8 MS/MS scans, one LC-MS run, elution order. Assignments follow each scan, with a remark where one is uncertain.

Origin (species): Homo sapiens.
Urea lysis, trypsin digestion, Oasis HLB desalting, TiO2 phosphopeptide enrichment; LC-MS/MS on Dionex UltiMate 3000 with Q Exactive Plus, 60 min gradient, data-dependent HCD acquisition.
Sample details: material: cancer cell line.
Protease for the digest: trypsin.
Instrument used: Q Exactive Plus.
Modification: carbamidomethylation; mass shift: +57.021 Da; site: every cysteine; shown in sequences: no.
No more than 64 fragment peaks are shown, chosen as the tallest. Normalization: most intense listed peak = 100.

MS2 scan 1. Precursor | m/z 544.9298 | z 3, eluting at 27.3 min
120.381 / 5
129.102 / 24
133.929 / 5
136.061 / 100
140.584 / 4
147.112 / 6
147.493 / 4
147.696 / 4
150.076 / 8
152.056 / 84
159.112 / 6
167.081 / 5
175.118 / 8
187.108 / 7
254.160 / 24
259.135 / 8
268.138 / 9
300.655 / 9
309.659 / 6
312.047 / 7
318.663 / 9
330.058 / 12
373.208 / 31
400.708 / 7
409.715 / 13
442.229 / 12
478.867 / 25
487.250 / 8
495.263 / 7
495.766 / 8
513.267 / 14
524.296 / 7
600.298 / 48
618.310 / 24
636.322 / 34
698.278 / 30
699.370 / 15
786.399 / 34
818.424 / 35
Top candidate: RPHGSTLSVSAS[Phospho]PEK
Assignment confidence: 0.98
Share of listed intensity explained: 55%
Bond coverage: 6 of 14
Protein match: USP6 N-terminal-like protein (USP6NL, Q92738)
Interpreted peaks: 129.102 is y1-H2O; 147.112 is y1; 187.108 is y3++; 254.160 is b2; 259.135 is b5-H2O++; 268.138 is b5++; 300.655 is y6-H3PO4++; 309.659 is b6-H2O++; 318.663 is b6++; 373.208 is y3; 409.715 is b8-H2O++; 442.229 is y4-H3PO4; 513.267 is y5-H3PO4; 600.298 is y6-H3PO4; 618.310 is b6-H2O; 636.322 is b6; 698.278 is y6; 699.370 is y7-H3PO4; 786.399 is y8-H3PO4; 818.424 is b8-H2O

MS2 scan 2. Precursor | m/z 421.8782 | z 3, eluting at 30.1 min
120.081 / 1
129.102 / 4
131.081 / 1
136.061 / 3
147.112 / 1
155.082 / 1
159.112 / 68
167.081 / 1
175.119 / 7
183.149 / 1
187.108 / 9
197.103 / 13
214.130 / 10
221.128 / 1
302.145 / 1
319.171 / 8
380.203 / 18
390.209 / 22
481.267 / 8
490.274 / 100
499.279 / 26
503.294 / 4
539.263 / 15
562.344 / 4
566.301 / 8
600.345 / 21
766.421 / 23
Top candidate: SVGRPS[Phospho]PLASGR
Assignment confidence: 0.99
Share of listed intensity explained: 78%
Bond coverage: 6 of 11
Protein match: USP6 N-terminal-like protein (USP6NL, Q92738)
Interpreted peaks: 159.112 is a2; 175.119 is y1; 187.108 is b2; 214.130 is y2-H2O; 302.145 is y3-NH3; 319.171 is y3; 390.209 is y4; 490.274 is y10-H3PO4++; 503.294 is y5; 539.263 is y10++; 566.301 is b6-H3PO4; 600.345 is y6; 766.421 is y8-H3PO4

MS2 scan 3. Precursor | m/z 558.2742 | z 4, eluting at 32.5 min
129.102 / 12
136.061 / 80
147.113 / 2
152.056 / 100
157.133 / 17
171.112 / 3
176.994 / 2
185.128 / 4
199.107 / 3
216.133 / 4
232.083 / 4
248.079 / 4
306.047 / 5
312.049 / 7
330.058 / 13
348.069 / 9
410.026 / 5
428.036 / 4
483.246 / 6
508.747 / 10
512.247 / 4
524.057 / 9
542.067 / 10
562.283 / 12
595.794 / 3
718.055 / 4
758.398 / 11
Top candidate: ALPTSKPEGSLHSS[Phospho]PVGPSSSK
Assignment confidence: 0.35
Not ruled out: ALPTSKPEGSLHS[Phospho]SPVGPSSSK [0.10]; ALPTSKPEGS[Phospho]LHSSPVGPSSSK [0.05]; ALPTS[Phospho]KPEGSLHSSPVGPSSSK [0.05]
The doubt is over which residue is modified.
Interpreted peaks for the leading candidate: 129.102 is y1-H2O; 147.113 is y1; 157.133 is a2; 185.128 is b2; 216.133 is y2-H2O; 512.247 is y20++++; 562.283 is y6; 758.398 is y8

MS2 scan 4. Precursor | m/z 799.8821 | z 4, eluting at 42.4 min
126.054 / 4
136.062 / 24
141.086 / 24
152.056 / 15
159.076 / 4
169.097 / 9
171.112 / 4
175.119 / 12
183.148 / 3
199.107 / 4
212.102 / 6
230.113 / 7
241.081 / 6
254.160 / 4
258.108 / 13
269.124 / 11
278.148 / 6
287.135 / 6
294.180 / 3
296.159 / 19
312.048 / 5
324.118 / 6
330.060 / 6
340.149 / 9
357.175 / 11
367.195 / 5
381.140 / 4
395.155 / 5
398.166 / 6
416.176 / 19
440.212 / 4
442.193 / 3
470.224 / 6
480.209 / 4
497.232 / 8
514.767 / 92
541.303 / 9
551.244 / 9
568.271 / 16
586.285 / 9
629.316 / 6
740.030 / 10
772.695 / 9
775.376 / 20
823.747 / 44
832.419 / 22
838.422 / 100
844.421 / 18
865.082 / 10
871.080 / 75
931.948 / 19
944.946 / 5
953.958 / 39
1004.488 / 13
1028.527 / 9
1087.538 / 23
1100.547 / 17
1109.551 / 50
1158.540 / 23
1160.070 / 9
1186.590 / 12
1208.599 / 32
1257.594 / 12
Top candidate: GTQEVAPPTPLTPTSHTANTS[Phospho]PRPVSGMER
Assignment confidence: 0.55
Not ruled out: GTQEVAPPTPLTPTS[Phospho]HTANTSPRPVSGMER [0.15]; GTQEVAPPTPLTPT[Phospho]SHTANTSPRPVSGMER [0.10]; GTQEVAPPTPLTPTSHT[Phospho]ANTSPRPVSGMER [0.05]
The doubt is over which residue is modified.
Protein match: Casein kinase I isoform delta (CSNK1D, P48730)
Interpreted peaks for the leading candidate: 159.076 is b2; 169.097 is AP internal; 171.112 is VA internal; 175.119 is y1; 199.107 is PT internal; 212.102 is TQ-H2O internal; 230.113 is TQ internal; 254.160 is PR internal; 258.108 is QE internal; 269.124 is b3-H2O; 278.148 is PPT-H2O internal; 287.135 is b3; 296.159 is PPT internal; 357.175 is QEV internal; 367.195 is APPT internal; 398.166 is b4-H2O; 416.176 is b4; 497.232 is b5-H2O; 514.767 is y9++; 568.271 is b6-H2O; 586.285 is b6; 772.695 is y21+++; 775.376 is y7; 871.080 is y24+++; 953.958 is y18-H3PO4++; 1004.488 is y19-H3PO4++; 1028.527 is y9; 1109.551 is y21-H3PO4++; 1158.540 is y21++; 1160.070 is y22-H3PO4++; 1208.599 is y23-H3PO4++; 1257.594 is y23++

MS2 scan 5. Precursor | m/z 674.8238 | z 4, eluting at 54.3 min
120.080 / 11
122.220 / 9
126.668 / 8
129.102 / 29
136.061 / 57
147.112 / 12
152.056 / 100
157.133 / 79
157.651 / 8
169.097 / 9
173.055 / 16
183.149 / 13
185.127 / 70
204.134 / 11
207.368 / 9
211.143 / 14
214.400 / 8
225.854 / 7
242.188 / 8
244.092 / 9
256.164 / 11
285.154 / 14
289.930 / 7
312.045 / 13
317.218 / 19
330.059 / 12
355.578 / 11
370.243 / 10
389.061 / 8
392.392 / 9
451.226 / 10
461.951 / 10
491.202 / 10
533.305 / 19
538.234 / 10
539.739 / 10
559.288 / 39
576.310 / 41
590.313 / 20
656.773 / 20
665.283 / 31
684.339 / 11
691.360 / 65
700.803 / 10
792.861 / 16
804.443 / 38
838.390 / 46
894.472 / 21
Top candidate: ALAPADLMEHHSGS[Phospho]QGPLLTTGDLGK
Assignment confidence: 0.45
Not ruled out: ALAPADLMEHHS[Phospho]GSQGPLLTTGDLGK [0.40]
The doubt is over which residue is modified.
Protein match: Mediator of RNA polymerase II transcription subunit 1 (MED1, Q15648)
Interpreted peaks for the leading candidate: 129.102 is y1-H2O; 147.112 is y1; 157.133 is a2; 185.127 is b2; 204.134 is y2; 256.164 is b3; 317.218 is y3; 590.313 is y6; 691.360 is y7; 792.861 is b16-H3PO4++; 804.443 is y8

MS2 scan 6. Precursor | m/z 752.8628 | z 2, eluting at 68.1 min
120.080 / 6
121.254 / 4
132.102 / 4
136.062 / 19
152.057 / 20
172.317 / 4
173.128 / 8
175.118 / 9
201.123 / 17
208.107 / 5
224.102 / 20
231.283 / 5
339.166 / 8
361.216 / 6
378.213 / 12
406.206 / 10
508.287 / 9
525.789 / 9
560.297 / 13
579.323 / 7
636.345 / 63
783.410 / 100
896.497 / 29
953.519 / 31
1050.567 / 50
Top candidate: LSSS[Phospho]PGLFGAFSVR
Assignment confidence: 0.95
Share of listed intensity explained: 77%
Bond coverage: 10 of 13
Protein match: Regulation of nuclear pre-mRNA domain-containing protein 2 (RPRD2, Q5VT52)
Interpreted peaks: 120.080 is immonium F; 173.128 is a2; 175.118 is y1; 201.123 is b2; 361.216 is y3; 508.287 is y4; 525.789 is y10++; 560.297 is y11-H3PO4++; 579.323 is y5; 636.345 is y6; 783.410 is y7; 896.497 is y8; 953.519 is y9; 1050.567 is y10

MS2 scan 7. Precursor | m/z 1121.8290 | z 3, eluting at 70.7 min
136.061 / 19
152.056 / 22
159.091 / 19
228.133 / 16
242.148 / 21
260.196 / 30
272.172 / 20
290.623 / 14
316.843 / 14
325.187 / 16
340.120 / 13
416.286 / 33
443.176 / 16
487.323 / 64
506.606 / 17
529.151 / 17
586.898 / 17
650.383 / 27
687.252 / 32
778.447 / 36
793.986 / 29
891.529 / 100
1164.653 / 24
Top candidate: LGAT[Phospho]PETDEDLAWDSDNDSSSSVLQYAGVLK
Assignment confidence: 0.35
Not ruled out: LGATPETDEDLAWDS[Phospho]DNDSSSSVLQYAGVLK [0.15]; LGATPETDEDLAWDSDNDS[Phospho]SSSVLQYAGVLK [0.15]; LGATPETDEDLAWDSDNDSS[Phospho]SSVLQYAGVLK [0.10]
The doubt is over which residue is modified.
Interpreted peaks for the leading candidate: 159.091 is immonium W; 228.133 is AGV internal; 242.148 is b3; 260.196 is y2; 325.187 is b4-H3PO4; 416.286 is y4; 443.176 is PETD internal; 487.323 is y5; 650.383 is y6; 778.447 is y7; 891.529 is y8; 1164.653 is y11

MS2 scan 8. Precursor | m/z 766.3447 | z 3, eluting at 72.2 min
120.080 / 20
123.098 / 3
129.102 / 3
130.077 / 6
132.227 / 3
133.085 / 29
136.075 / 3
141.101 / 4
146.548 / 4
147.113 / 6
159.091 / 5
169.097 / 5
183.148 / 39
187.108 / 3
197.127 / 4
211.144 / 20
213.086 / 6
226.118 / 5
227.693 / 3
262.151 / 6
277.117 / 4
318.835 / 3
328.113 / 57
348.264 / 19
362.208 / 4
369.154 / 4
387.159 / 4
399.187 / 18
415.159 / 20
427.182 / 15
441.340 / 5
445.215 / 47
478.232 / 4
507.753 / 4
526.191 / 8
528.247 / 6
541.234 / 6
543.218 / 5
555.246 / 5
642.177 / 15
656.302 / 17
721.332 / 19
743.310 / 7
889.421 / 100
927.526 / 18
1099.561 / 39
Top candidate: QSS[Phospho]FEIPDDVPLPAGWEMAK
Assignment confidence: 0.45
Not ruled out: QS[Phospho]SFEIPDDVPLPAGWEMAK [0.40]
The doubt is over which residue is modified.
Protein match: Transcriptional coactivator YAP1 (YAP1, P46937)
Interpreted peaks for the leading candidate: 120.080 is immonium F; 129.102 is y1-H2O; 141.101 is PA-CO internal; 147.113 is y1; 159.091 is immonium W; 169.097 is PA internal; 183.148 is IP-CO internal; 197.127 is VP internal; 211.144 is IP internal; 213.086 is PD internal; 226.118 is PAG internal; 277.117 is FE internal; 328.113 is PDD internal; 427.182 is PDDV internal; 445.215 is y8++; 478.232 is y4; 642.177 is b5-NH3; 721.332 is y6; 889.421 is y8; 1099.561 is y10